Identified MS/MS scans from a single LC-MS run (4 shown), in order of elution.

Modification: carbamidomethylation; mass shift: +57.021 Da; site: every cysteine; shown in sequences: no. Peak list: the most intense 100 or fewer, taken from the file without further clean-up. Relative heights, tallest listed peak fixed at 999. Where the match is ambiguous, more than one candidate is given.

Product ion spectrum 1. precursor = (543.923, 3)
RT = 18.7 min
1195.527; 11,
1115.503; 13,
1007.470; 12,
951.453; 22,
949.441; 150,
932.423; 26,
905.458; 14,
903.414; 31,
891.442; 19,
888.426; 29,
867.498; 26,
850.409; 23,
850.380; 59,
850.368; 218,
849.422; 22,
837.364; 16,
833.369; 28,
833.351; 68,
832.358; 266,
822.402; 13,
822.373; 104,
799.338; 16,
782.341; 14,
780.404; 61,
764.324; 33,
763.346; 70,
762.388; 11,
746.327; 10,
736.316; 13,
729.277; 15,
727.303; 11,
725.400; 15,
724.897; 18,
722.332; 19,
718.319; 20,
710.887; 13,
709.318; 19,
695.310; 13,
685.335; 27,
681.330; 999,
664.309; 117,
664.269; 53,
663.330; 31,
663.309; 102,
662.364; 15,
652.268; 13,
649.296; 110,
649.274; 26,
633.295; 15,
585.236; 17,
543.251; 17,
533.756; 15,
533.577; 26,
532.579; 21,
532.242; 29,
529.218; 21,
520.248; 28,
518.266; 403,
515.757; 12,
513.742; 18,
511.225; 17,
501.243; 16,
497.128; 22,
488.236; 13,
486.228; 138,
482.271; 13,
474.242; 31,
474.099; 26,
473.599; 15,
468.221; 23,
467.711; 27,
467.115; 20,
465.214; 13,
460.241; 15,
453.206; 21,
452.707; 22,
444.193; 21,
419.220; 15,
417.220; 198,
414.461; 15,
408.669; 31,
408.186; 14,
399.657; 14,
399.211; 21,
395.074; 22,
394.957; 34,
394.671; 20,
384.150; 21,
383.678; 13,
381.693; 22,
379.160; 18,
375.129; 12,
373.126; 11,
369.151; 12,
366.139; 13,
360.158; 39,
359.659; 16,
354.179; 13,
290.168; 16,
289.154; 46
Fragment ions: {"417.220": "y4", "518.266": "y5 +T", "681.330": "y6 +Y", "780.404": "y7 +V", "486.228": "b4", "649.296": "b5 +Y", "763.346": "b6 +N", "850.368": "b7 +S", "949.441": "b8 +V", "399.211": "y4-H2O", "501.243": "y5-NH3", "663.330": "y6-H2O", "664.309": "y6-NH3", "762.388": "y7-H2O", "381.693": "y7-H2O(2+)", "849.422": "y8-H2O", "850.409": "y8-NH3", "354.179": "b3-NH3", "468.221": "b4-H2O", "832.358": "b7-H2O", "932.423": "b8-NH3", "1195.527": "b10-H2O", "822.373": "a7", "833.369": "b7-H2O+i"}
Likeliest peptide: VRDDYNSVYTQGGR
Confidence: 99%
Also possible: none
Formula: C68H104N22O25
Protein match: TonB-dependent receptor (CCNA_03227, A0A0H3CB54)
Species: Caulobacter vibrioides
Observed mass: 1628.747 Da
Residues whose order the peaks leave open: V1-D4, Q11-R14

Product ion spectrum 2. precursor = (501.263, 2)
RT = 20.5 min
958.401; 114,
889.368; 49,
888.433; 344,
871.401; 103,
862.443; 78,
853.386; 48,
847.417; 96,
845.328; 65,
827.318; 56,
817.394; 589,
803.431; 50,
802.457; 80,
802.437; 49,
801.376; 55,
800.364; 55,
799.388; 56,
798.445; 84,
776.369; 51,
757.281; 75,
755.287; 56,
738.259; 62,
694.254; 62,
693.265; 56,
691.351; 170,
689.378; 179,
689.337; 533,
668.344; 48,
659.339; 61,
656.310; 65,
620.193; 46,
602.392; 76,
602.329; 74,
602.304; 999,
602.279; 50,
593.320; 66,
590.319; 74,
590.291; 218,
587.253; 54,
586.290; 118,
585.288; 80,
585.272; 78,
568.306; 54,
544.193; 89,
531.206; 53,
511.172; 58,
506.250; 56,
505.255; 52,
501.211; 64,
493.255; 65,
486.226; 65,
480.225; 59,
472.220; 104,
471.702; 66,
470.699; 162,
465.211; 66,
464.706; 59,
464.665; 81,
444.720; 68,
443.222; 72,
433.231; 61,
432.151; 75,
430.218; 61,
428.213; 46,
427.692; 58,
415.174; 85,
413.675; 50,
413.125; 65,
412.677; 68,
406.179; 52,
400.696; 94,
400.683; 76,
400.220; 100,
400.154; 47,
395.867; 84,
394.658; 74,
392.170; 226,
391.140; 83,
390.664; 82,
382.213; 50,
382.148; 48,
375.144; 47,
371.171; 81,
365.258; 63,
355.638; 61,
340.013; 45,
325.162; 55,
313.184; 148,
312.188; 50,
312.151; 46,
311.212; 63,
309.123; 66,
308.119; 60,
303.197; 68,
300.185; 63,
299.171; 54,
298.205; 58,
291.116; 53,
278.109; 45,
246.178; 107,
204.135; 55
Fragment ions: {"392.170": "y3 +CGR", "505.255": "y4 +L", "602.304": "y5 +P", "689.337": "y6 +S", "817.394": "y7 +Q", "888.433": "y8 +A", "444.720": "y8(2+)", "313.184": "b3 +IAQ", "400.220": "b4 +S", "375.144": "y3-NH3", "799.388": "y7-H2O", "800.364": "y7-NH3", "400.683": "y7-NH3(2+)", "871.401": "y8-NH3", "371.171": "internal PLC"}
Likeliest peptide: IAQSPLCGR
Confidence: 99%
Also possible: none
Formula: C41H72N14O13S
Protein match: Phosphoribosylamine--glycine ligase (purD, Q9ABD2)
Species: Caulobacter vibrioides
Observed mass: 1000.511 Da
Residues whose order the peaks leave open: C7-R9

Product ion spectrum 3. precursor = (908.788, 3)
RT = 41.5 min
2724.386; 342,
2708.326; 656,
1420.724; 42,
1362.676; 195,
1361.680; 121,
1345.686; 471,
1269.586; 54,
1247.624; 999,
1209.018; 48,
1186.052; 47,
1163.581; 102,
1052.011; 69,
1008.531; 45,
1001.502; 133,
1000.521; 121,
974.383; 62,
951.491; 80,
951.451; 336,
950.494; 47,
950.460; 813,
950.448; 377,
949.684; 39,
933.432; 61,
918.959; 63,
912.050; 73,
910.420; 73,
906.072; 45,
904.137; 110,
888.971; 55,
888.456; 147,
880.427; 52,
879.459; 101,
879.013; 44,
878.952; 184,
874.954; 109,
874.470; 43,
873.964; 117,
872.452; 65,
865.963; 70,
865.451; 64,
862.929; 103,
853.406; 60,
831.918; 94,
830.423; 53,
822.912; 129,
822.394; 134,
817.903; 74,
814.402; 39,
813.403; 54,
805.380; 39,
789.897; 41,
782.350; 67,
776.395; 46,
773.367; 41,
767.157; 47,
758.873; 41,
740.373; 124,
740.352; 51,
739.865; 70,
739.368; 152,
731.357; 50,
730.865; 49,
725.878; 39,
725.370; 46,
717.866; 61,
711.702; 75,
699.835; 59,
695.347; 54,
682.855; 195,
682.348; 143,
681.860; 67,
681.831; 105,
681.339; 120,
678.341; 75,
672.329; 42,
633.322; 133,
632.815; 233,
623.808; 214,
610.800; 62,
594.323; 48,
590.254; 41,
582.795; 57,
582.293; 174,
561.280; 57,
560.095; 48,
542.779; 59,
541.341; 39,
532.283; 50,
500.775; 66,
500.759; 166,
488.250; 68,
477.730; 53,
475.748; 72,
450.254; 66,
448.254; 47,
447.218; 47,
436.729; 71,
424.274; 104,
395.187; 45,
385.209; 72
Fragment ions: {"447.218": "y4", "695.347": "y6 +TF", "853.406": "y8 +AS", "950.460": "y9 +P", "532.283": "y10(2+) +I", "1247.624": "y12 +PS", "1361.680": "y13 +N", "681.339": "y13(2+)", "730.865": "y14(2+) +V", "862.929": "y16(2+) +YT", "872.452": "b8", "436.729": "b8(2+)", "1000.521": "b9 +Q", "500.759": "b9(2+)", "1163.581": "b10 +Y", "582.293": "b10(2+)", "632.815": "b11(2+) +T", "682.348": "b12(2+) +V", "739.368": "b13(2+) +N", "933.432": "y9-NH3", "672.329": "y13-H2O(2+)", "623.808": "b11-H2O(2+)", "1345.686": "b12-H2O", "822.394": "b15-H2O(2+)", "822.912": "b15-NH3(2+)", "878.952": "b16-H2O(2+)", "1362.676": "parent(2+)", "582.795": "b10(2+)+i", "633.322": "b11(2+)+i", "682.855": "b12(2+)+i", "739.865": "b13(2+)+i", "740.373": "b13(2+)+2i", "879.459": "b16-H2O(2+)+i"}
Likeliest peptide: AELKGEMLQYTVNPSIPASTFNADK
Confidence: 90%
Also possible: none
Formula: C120H190N30O40S
Protein match: TonB dependent receptor (CCNA_03615, A0A0H3CDK2)
Species: Caulobacter vibrioides
Observed mass: 2723.342 Da
Residues whose order the peaks leave open: A1-L8, P14-S15, A18-S19, T20-F21, N22-K25

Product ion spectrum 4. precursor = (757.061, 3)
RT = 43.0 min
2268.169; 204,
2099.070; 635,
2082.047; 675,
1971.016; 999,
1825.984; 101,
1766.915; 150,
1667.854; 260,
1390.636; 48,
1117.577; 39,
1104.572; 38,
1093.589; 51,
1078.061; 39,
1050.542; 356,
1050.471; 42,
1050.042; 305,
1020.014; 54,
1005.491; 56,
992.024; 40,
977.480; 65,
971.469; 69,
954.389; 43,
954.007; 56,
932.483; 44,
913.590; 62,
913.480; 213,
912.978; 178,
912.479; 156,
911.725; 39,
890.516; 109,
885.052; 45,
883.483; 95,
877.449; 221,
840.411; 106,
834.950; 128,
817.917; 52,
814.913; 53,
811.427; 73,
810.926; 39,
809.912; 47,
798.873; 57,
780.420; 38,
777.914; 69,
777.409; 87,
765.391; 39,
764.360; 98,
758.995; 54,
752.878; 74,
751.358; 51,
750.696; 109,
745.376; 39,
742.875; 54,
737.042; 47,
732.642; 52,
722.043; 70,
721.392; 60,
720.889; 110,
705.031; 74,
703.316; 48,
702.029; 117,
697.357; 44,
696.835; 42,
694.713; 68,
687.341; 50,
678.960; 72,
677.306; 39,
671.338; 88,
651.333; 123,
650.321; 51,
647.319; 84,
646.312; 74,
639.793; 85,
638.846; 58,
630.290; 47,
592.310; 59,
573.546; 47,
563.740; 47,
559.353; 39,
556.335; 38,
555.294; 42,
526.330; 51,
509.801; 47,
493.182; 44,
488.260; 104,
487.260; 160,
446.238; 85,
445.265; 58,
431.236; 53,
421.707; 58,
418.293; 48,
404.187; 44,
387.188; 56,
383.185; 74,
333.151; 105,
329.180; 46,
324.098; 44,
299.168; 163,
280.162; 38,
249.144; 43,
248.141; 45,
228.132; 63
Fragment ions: {"445.265": "y8(2+)", "638.846": "y11(2+) +CVK", "777.409": "y13(2+) +NY", "1667.854": "y14 +N", "1766.915": "y15 +V", "912.479": "y16(2+) +G", "1971.016": "y17 +F", "2099.070": "y18 +Q", "1050.042": "y18(2+)", "299.168": "b3 +AVQ", "446.238": "b4 +F", "1005.491": "b18(2+)", "977.480": "y17-NH3(2+)", "2082.047": "y18-NH3", "228.132": "internal VQ", "329.180": "internal TVQ", "777.914": "y13(2+)+i", "912.978": "y16(2+)+i", "913.480": "y16(2+)+2i", "1050.542": "y18(2+)+i"}
Likeliest peptide: AVQFGVNNYCVKPFTVQGLK
Confidence: 90%
Also possible: none
Formula: C104H161N27O28S
Protein match: Chemotaxis receiver domain protein cheYII (CCNA_00446, A0A0H3C4P3)
Species: Caulobacter vibrioides
Observed mass: 2268.161 Da
Residues whose order the peaks leave open: A1-V2, N8-Y9, C10-K12, P13-G18, L19-K20

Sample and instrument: Source species: Caulobacter vibrioides NA1000. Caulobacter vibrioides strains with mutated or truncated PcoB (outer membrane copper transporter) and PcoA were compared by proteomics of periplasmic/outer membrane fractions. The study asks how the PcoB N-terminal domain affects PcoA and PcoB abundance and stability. Recorded for this sample: strain: NA1000; medium: PYE. Peptides were produced with trypsin as the protease. Mass spectrometer used: timsTOF Pro.